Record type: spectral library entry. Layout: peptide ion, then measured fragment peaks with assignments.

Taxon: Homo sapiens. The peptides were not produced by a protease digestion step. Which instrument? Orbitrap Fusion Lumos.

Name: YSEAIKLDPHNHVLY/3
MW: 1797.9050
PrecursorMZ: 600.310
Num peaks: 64
120.0804 9
129.1018 6
136.0755 60 immonium Y
165.0546 8
182.0807 31 y1
203.1020 7
223.1069 15 a2
231.0975 12
233.0912 6 b2-H2O
233.1640 9
244.1280 16
246.1328 7
251.1018 10 b2
288.1177 6 internal SEA
295.1645 30 y2
345.1430 8
357.2130 11 internal KLD
362.1348 6 b3-H2O
451.1796 12 b4
458.2245 9
486.2196 27 internal PHNH
489.2564 18
526.7733 6
557.2950 5
560.7836 8
585.2890 62 internal PHNHV
657.3497 5
670.3750 18
671.3498 5
689.8491 6
692.3495 9
698.3724 43 internal PHNHVL
717.4269 6
757.4140 12
786.4070 6
805.4484 5 b7
824.4329 5
829.4146 5
839.4160 9
855.4732 8
879.4459 87 y7
920.4710 100 b8
923.4666 6
939.4577 23
970.4537 18
990.5344 20
1018.5333 29
1154.5746 5 b10
1155.5776 14
1199.6062 89
1235.6509 12 y10
1254.6548 11
1268.6211 7 b11
1348.7397 6 y11
1367.7485 5
1377.6874 30 a12
1405.6805 97 b12
1419.7662 11 y12
1454.7738 16
1476.7531 31 a13
1504.7542 44 b13
1548.8126 20 y13
1617.8318 16 b14
1635.8500 32 y14
Estimated confidence: 0.99

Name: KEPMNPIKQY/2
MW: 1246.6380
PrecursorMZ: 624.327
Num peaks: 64
106.0487 2
129.1021 15
187.0896 6
189.0853 5
207.0977 2
236.0966 2
237.0883 8
240.1337 15 b2-H2O
258.1441 3 b2
265.0830 3
292.1286 7 b5-NH3++
293.1126 7 y2-NH3
310.1390 5 y2
339.2378 2 internal PIK
343.1426 3 internal PMN
380.1098 5
425.2019 2
433.2112 4
433.7121 8
438.2334 6 y3
469.1781 4
491.7271 4
553.2792 3 internal PMNPI
567.2871 2
569.2931 2
583.2532 4 b5-NH3
600.2795 5 b5
648.3710 10 y5
654.3205 2
656.3246 5
681.3743 5 internal PMNPIK
762.4138 5 y6
768.3625 2
770.3663 6
791.4223 8
793.3920 2 b7-NH3
809.4332 7
810.4178 11 b7
850.3950 5
865.4144 9
866.4174 19
867.4198 73
869.4248 8
938.5119 23 b8
955.5364 3
965.4245 3
973.4784 7 y8-NH3
980.4410 5
982.4466 28
984.4518 5
990.5057 49 y8
1048.5596 8 b9-H2O
1066.5682 15 b9
1084.5817 5
1113.4825 3
1114.4833 4
1115.4863 4
1119.5416 4 y9
1150.5054 16
1150.5957 6
1213.5929 2
1229.4979 4
1230.6160 11
1247.6423 100 precursor
Estimated confidence: 0.99

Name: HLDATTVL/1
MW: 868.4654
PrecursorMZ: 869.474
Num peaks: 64
110.0712 44 immonium H
217.0568 3
223.1550 67 a2
237.1332 6
239.1098 2
250.1651 6
251.1495 100 b2
270.8725 3
277.2083 3
302.1925 3
304.1762 5
329.2843 3
348.1654 50
353.1454 6
366.1761 43 b3
371.1561 10
383.1938 4
391.2897 3
396.2888 4
409.2179 6 a4
413.1743 3
419.2007 4 b4-H2O
437.2129 48 b4
466.2273 6
470.2230 5
470.8283 4
470.9117 3
487.5958 4
494.2336 6
510.2664 8 a5
520.2490 33 b5-H2O
525.1628 3
528.5167 4
538.2601 26 b5
541.9468 4
549.6784 4
557.2849 5
565.8718 4
577.2716 9
583.3061 5
593.3013 6
595.2794 4
603.2880 33
611.3119 5 a6
621.2981 46 b6-H2O
625.2921 5
628.1810 5
639.3109 27 b6
644.4357 4
665.4239 5
673.0195 4
673.5468 4
676.3405 6
692.3726 9
694.3484 7
702.3569 10
703.3906 4
710.3813 12 a7
720.3654 29 b7-H2O
738.3756 20 b7
771.7347 4
798.4059 5
833.4520 7
851.4632 12 precursor-H2O
Estimated confidence: 0.99

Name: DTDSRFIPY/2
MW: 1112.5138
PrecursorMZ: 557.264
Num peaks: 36
120.0804 1 immonium F
136.0756 2 immonium Y
144.0652 1
165.0543 2
173.0919 1
182.0808 7 y1
189.0865 4 a2
201.0865 1
217.0816 3 b2
279.1332 80 y2
281.1489 2
347.6603 1
352.6533 1 b6-H2O++
410.1865 1
427.7324 1
471.0754 2
476.2967 2
504.2928 5 internal SRFI
548.7641 1
575.2403 4 b5
619.3191 1
694.3145 4 a6
704.2977 1 b6-H2O
720.3682 3
722.3085 21 b6
760.2556 2
782.4133 3 y6
788.2541 3
807.3978 45 a7
817.3790 4 b7-H2O
835.3926 100 b7
887.3209 3
897.4444 13 y7
904.4517 2 a8
932.4452 3 b8
1068.6295 2
Estimated confidence: 0.99

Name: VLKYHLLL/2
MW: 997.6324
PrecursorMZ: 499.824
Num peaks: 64
110.0712 3 immonium H
120.0806 3
129.1020 16
132.1018 9 y1
136.0756 4 immonium Y
173.0916 4
178.1445 2
185.1644 56 a2
199.1801 5
201.0866 4
201.1225 2
213.1592 19 b2
227.1749 7 y2-H2O
245.1850 20 y2
251.1494 5 internal HL
301.1292 6 internal YH
314.2017 2
321.1914 3 b5++
355.2221 2
358.2694 2 y3
363.6531 5
368.6451 2
370.7425 4
377.1580 2
411.7651 3
414.2123 13 internal YHL
429.2234 5 internal KYH
434.1928 4
443.6751 3
477.3196 4 y4-H2O
482.3051 2
486.3060 3 b4-H2O
495.3281 9 y4
504.3168 2 b4
514.3127 4
527.2969 6 internal YHLL
542.3072 35 internal LKYH
570.3029 4
613.3806 6 a5
627.3954 5
638.3687 2
641.3752 33 b5
655.3906 64
658.3911 12 y5
673.4089 2
683.3862 4
718.1813 2
726.4650 41 a6
730.3690 2
736.4457 3 b6-H2O
738.4403 2
754.2933 17
754.4597 85 b6
768.4738 40
786.4849 100 y6
798.3972 2
839.3809 28
839.5470 33 a7
867.5415 32 b7
885.5454 9
899.5694 66 y7
952.6288 3
974.7623 2
998.6359 77 precursor
Estimated confidence: 0.99

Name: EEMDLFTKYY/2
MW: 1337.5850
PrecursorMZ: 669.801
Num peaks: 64
120.0804 8 immonium F
129.1019 60
136.0755 90 immonium Y
165.0544 21
182.0805 56 y1
195.0754 10
212.1393 10 internal TK-H2O
213.0867 13
230.1494 45 internal TK
231.0970 43 a2
241.0811 34 b2-H2O
247.0735 37 internal MD
247.1423 8
259.0919 59 b2
296.1228 8
345.1436 49 y2
360.0291 10
360.1588 8 internal MDL
372.1217 30 b3-H2O
377.2186 25 internal FTK
393.2129 16 internal TKY
441.1437 20
459.1540 10
473.2379 55 y3
477.2331 18 internal DLFT
487.1483 100 b4-H2O
490.3045 8 internal LFTK
505.1585 9 b4
522.2719 10
540.2798 43 internal FTKY
572.2396 17
574.2853 63 y4
590.2552 11
600.2288 36 b5-H2O
608.2720 10
618.2424 9 b5
653.3680 12
721.3531 96 y5
736.3707 8
747.3010 23 b6-H2O
749.5596 8
768.3905 18
824.8694 7
834.4343 42 y6
848.1545 8
848.3447 19 b7-H2O
866.3569 18 b7
871.4300 9
891.4733 9
899.4293 17
922.6385 8
949.4617 68 y7
1054.8503 9
1076.5497 9
1080.5024 69 y8
1085.6218 11
1117.3326 9
1121.4877 8
1139.5039 29 b9-H2O
1157.5139 39 b9
1162.1631 11
1212.5288 10
1226.8048 8
1235.8206 8
Estimated confidence: 0.99